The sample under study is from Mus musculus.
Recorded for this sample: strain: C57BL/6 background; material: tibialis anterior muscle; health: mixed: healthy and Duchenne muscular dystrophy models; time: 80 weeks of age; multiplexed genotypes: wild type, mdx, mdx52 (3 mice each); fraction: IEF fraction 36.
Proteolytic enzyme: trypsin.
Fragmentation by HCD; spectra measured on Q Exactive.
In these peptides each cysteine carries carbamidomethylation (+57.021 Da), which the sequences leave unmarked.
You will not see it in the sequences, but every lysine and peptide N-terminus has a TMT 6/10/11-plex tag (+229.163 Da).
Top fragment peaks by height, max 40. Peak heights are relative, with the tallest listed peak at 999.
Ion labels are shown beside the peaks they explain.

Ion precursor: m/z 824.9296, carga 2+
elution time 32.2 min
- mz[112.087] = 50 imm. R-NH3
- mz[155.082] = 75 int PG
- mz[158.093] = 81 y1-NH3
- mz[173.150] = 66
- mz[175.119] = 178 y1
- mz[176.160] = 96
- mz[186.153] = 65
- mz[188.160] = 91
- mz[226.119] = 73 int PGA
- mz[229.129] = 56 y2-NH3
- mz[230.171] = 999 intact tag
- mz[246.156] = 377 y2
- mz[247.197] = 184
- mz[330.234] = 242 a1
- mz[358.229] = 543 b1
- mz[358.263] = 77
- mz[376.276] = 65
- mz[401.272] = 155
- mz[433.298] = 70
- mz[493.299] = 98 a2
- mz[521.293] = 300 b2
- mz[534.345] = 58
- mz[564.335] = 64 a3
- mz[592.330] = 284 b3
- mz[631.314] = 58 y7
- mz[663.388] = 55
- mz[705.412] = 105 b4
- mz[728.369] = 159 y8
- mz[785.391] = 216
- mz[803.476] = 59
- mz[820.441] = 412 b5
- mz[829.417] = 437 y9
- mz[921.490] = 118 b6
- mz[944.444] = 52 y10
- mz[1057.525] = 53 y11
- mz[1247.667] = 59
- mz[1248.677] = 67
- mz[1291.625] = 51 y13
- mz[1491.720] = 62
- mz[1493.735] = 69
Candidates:
  QYALDTPGAAGEAR 99%
Mass error: +1.6 ppm | Explained intensity: 76% | Bond coverage: 9 of 13 | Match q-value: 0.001 | Source protein: Probable cysteine--tRNA ligase, mitochondrial (Cars2, Q8BYM8) | Taxon: Mus musculus